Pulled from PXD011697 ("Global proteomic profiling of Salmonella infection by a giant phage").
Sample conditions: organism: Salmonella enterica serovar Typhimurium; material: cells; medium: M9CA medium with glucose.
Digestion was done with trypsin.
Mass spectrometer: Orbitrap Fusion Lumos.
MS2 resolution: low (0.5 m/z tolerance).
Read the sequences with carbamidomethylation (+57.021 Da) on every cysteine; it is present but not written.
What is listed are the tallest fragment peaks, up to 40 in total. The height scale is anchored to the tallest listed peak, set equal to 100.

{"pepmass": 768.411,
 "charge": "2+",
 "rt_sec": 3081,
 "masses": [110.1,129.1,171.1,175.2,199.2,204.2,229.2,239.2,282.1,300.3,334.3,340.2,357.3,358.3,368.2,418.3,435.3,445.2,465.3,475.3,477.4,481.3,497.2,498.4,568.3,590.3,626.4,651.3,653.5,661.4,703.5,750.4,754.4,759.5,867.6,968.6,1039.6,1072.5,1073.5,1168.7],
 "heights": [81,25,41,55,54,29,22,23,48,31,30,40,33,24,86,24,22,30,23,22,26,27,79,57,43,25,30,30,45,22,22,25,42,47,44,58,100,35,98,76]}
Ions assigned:
| m/z | ion |
|---|---|
| 110.1 | imm(H) |
| 175.2 | y1 |
| 340.2 | a3 |
| 368.2 | b3 |
| 481.3 | y4-NH3 |
| 497.2 | b4 |
| 498.4 | y4 |
| 568.3 | b5 |
| 626.4 | y5 |
| 651.3 | b6-H2O |
| 653.5 | y11^2+ |
| 754.4 | y6 |
| 759.5 | p-H2O^2+ |
| 867.6 | y7 |
| 968.6 | y8 |
| 1039.6 | y9 |
| 1168.7 | y10 |
Sequence: (+42.01)-STHEATLQQPLLR
Probability: 99%
Could also be: -
PTMs: acetylation on the N-terminus
Chemical formula: C66H110N20O22
Monoisotopic mass: 1534.8104 Da
Bond coverage: 9 of 12
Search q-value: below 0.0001
Precursor neutral mass: 1534.807 Da
Order not fixed by the main ion series: S1-T2, P10-L12